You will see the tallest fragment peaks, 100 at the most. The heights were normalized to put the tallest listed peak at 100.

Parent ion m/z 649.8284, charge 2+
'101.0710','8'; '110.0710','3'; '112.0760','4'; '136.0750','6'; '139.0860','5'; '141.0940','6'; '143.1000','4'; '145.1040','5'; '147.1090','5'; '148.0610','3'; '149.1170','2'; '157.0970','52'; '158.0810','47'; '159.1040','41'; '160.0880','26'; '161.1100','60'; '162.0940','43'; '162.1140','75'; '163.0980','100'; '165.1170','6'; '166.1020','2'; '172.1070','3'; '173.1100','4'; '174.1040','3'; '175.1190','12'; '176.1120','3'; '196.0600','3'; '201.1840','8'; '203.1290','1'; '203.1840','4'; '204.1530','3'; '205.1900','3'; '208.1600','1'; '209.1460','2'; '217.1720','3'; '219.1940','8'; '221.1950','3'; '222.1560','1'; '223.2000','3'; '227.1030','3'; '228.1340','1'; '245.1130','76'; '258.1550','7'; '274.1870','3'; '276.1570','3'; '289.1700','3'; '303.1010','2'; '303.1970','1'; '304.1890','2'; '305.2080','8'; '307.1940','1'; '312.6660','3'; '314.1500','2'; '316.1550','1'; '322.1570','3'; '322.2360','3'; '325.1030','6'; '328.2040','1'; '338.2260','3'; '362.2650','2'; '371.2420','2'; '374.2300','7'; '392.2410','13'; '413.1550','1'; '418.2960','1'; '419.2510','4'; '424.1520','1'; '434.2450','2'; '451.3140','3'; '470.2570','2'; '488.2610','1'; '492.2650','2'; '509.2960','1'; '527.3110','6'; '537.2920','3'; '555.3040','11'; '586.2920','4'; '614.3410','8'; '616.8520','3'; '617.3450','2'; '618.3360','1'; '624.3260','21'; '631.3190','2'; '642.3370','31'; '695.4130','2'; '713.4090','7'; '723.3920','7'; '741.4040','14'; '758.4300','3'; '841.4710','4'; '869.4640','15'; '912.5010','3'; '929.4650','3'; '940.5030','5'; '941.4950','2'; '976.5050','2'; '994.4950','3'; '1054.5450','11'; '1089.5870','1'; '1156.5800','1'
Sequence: [iTRAQ8plex]-SYSVQANPE
Confidence: firm, 99%
Other candidates: none in contention
Elemental formula: C49[13C]7H87N14[15N]O20 | Precursor mass error: -2.7 ppm | Protein's organism: Phaeodactylum tricornutum | Stretches of unproven order: none
Assigned peaks: y1 148.06; y2 245.11; b1 392.24; b2 555.30; b3 642.34; b4 741.40; b5 869.46; b6 940.50; b7 1054.55; y2-H2O 227.10; b2-H2O 537.29; b3-H2O 624.33; b4-H2O 723.39; a2 527.31; a3 614.34; a4 713.41; a5 841.47; a6 912.50; imm(Q) 101.07; imm(Y) 136.08

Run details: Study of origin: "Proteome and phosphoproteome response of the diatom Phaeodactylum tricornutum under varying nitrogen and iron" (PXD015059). Sample species: Phaeodactylum tricornutum. Sample details: material: cells. Proteins were subjected to digestion with trypsin. The instrument was LTQ Orbitrap Velos.